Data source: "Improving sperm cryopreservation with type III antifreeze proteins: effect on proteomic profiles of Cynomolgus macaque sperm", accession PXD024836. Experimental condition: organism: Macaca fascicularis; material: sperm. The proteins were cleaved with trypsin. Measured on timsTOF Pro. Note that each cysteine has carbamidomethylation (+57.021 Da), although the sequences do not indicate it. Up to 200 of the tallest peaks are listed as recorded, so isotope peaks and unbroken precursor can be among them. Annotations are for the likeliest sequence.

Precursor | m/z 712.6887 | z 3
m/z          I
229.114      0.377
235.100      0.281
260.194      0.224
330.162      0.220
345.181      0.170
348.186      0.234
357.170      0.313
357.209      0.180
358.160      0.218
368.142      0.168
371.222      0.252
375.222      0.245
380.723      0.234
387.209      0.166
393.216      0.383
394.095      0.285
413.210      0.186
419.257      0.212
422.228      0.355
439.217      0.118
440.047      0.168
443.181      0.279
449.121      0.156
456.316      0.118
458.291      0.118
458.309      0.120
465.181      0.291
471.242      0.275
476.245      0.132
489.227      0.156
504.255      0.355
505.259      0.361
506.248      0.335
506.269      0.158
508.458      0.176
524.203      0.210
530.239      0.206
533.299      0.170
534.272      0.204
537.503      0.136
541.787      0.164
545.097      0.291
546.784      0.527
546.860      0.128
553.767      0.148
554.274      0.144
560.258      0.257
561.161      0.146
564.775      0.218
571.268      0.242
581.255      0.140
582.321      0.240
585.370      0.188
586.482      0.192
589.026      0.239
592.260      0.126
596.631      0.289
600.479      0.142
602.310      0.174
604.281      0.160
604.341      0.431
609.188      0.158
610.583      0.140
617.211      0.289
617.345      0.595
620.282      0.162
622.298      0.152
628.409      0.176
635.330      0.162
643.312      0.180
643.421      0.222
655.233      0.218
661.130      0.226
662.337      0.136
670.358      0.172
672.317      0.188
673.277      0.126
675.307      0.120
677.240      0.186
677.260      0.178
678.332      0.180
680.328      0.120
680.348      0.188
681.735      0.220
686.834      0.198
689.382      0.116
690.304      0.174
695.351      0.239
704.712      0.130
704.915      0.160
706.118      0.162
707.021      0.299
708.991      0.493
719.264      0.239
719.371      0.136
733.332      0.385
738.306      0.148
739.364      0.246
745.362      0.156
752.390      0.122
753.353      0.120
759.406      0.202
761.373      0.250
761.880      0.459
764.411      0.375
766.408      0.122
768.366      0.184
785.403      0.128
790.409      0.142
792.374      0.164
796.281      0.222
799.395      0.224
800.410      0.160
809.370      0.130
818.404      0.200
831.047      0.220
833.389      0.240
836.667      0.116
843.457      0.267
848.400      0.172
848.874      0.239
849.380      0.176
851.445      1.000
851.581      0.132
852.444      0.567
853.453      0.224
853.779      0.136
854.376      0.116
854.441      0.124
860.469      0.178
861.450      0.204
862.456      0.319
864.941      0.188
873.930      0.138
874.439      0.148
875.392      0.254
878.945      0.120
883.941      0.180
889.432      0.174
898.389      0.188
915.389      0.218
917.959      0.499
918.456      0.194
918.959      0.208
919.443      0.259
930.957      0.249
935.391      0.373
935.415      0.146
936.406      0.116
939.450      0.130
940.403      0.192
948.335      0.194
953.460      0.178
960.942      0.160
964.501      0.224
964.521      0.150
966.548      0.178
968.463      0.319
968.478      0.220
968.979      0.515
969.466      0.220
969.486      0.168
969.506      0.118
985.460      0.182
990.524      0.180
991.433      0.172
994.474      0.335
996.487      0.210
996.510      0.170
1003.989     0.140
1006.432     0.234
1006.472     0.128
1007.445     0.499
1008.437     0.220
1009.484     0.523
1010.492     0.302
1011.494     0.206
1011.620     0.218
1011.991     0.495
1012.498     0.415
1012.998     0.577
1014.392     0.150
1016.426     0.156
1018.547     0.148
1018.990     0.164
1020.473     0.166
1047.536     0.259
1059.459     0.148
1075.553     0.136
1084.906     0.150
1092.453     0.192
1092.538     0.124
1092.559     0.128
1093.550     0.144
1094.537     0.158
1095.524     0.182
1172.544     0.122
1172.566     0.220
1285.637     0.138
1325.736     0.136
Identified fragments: 260.194 y2, 375.222 y3, 504.255 y4, 617.345 y5, 764.411 y6, 851.445 y7, 964.521 y8, 761.373 y12²⁺, 917.959 y15²⁺, 968.478 y16²⁺, 1011.991 y17²⁺, 752.390 b7, 1009.484 b9, 1172.566 b10, 1285.637 b11, 643.312 b11²⁺, 686.834 b12²⁺, 357.209 y3-H2O, 873.930 y14-NH3²⁺, 678.332 b12-NH3²⁺, 707.021 prec-NH3³⁺, 348.186 int(ISF), 358.160 int(LED), 471.242 int(LEDL), 524.203 int(EHQE), 761.880 y12²⁺ iso1, 852.444 y7 iso1, 853.453 y7 iso2, 874.439 y14-NH3²⁺ iso1, 918.456 y15²⁺ iso1, 918.959 y15²⁺ iso2, 1010.492 b9 iso1, 1011.494 b9 iso2, 1012.498 y17²⁺ iso1, 1012.998 y17²⁺ iso2
Peptide matches:
1. LSTALEHQEYISFLEDLK [0.99]
Modified residues: none
Formula: C97H150N22O32
Calculated monoisotopic mass: 2135.0787 Da
Intensity explained: 25%
Bonds covered: 13 of 17
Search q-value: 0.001
Measured neutral mass: 2135.044 Da
Residues the ladder does not order: A4-E6, Q8-E9, L17-K18